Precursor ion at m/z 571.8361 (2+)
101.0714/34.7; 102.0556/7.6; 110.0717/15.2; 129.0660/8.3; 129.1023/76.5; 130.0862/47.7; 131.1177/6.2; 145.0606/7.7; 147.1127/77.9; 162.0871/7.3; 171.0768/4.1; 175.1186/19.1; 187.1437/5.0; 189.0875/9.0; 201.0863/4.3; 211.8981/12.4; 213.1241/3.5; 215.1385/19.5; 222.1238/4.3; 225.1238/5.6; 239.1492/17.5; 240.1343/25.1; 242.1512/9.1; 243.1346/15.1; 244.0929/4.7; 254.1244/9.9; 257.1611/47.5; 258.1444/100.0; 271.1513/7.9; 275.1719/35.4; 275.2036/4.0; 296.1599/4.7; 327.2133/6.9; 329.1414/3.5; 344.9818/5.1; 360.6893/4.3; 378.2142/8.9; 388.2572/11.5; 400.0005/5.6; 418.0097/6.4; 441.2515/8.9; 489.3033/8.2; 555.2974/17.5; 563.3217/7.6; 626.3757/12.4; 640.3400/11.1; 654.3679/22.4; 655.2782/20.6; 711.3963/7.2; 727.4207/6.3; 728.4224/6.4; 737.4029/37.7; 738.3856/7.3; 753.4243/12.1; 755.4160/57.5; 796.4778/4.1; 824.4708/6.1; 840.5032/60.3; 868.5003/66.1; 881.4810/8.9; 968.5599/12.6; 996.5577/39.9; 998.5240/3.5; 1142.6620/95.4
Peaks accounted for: 258.1444 y2-NH3 | 1142.6620 p | 147.1127 y1 | 129.1023 y1-H2O | 868.5003 b8 | 840.5032 a8 | 755.4160 b7 | 130.0862 y1-NH3 | 257.1611 y2-H2O | 996.5577 b9 | 737.4029 b7-H2O | 275.1719 y2 | 101.0714 Q immonium | 654.3679 b6 | 215.1385 int TI | 555.2974 b5 | 968.5599 a9 | 626.3757 a6 | 388.2572 y3 | 254.1244 b2-NH3 | 242.1512 int IQ | 378.2142 b7^2+ | 489.3033 y4 | 271.1513 b2 | 563.3217 p-NH3^2+ | 738.3856 b7-NH3 | 327.2133 int RGL | 727.4207 a7 | 187.1437 int TI-CO
ID: NRGLNVTIQK (99%)
Modifications: none
Precursor error: +0.8 ppm
Matched intensity: 76%
Bond coverage: 6 of 9
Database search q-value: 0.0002
Neutral mass: 1141.658 Da

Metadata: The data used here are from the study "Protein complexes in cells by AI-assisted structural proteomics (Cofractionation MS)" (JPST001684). organism=Bacillus subtilis subsp. subtilis str. 168. The sample: strain: 168. The enzyme used for digestion was trypsin. MS instrument: Q Exactive.